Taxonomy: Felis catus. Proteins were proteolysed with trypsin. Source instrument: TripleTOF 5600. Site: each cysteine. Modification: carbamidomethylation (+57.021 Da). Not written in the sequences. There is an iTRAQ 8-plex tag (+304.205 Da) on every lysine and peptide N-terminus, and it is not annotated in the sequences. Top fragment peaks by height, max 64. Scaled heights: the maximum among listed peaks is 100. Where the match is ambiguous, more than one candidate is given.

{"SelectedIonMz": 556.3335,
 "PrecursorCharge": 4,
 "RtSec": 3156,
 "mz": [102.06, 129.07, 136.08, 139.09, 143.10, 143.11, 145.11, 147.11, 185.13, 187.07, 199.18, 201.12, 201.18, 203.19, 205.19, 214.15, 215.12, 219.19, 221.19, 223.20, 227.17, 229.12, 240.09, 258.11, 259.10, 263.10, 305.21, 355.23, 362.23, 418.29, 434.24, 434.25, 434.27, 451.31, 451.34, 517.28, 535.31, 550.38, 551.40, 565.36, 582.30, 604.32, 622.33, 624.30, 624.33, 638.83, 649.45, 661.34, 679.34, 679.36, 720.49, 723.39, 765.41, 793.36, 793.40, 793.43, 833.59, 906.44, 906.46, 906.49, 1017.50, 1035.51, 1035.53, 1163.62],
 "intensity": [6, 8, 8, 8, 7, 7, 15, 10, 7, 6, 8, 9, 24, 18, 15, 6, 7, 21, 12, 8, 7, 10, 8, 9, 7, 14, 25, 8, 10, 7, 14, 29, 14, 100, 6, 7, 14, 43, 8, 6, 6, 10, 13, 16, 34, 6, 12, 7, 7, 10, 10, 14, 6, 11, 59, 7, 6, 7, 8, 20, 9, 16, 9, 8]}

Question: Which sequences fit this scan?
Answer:
1. ETSGNLEQLLLAVVK, confident, 99%

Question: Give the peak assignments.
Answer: 102.06 (immonium E); 185.13 (int(LA)); 199.18 (int(LL-CO)); 227.17 (int(LL)); 259.10 (int(SGN)); 305.21 (tag ion); 434.25 (b1); 451.31 (y1); 517.28 (b2-H2O); 535.31 (b2); 550.38 (y2); 604.32 (b3-H2O); 622.33 (b3); 649.45 (y3); 661.34 (b4-H2O); 679.36 (b4); 720.49 (y4); 793.40 (b5); 906.49 (b6); 1017.50 (b7-H2O); 1035.53 (b7)

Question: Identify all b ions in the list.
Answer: b1, b2, b3, b4, b5, b6 and b7.

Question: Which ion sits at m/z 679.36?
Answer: The peak at m/z 679.36 is assigned to b4, which represents the first 4 residues (ETSG), charge 1+.